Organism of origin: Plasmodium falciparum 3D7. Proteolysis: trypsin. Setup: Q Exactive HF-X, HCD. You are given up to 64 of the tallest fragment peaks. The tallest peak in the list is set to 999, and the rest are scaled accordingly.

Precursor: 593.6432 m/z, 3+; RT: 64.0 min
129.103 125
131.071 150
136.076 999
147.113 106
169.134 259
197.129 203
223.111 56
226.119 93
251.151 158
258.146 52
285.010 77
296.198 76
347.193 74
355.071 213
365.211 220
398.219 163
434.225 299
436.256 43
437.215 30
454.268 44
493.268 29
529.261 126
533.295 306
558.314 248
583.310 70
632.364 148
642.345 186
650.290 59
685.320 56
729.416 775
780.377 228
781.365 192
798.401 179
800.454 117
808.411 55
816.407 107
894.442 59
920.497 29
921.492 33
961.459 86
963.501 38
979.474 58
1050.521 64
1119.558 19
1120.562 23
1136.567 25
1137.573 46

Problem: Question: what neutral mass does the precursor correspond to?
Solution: The calculation (m/z − 1.00728) × 3 returns 1777.908 Da.

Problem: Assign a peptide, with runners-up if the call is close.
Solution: IHFMLSSYAPVVSAEK
Certainty: confident, 99%

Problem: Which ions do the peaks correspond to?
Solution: y1-H2O at 129.103; immonium Y at 136.076; y1 at 147.113; int. PV-CO at 169.134; int. PV at 197.129; b2 at 251.151; y2-H2O at 258.146; int. PVV at 296.198; y3 at 347.193; y7++ at 365.211; b3 at 398.219; y4 at 434.225; int. PVVSA at 454.268; b4 at 529.261; y5 at 533.295; int. PVVSAE at 583.310; y6 at 632.364; b5 at 642.345; y7 at 729.416; b7-H2O at 798.401; y8 at 800.454; b7 at 816.407; b8-H2O at 961.459; b8 at 979.474; y11-NH3 at 1120.562; y11 at 1137.573

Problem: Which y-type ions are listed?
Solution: y1, y3, y4, y5, y6, y7, y8 and y11.

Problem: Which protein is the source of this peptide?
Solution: Tubulin alpha chain (PF3D7_0903700, Q6ZLZ9), residues 265 to 280.

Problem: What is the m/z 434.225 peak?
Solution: That peak, m/z 434.225, is y4: the last 4 residues (SAEK), charge 1+.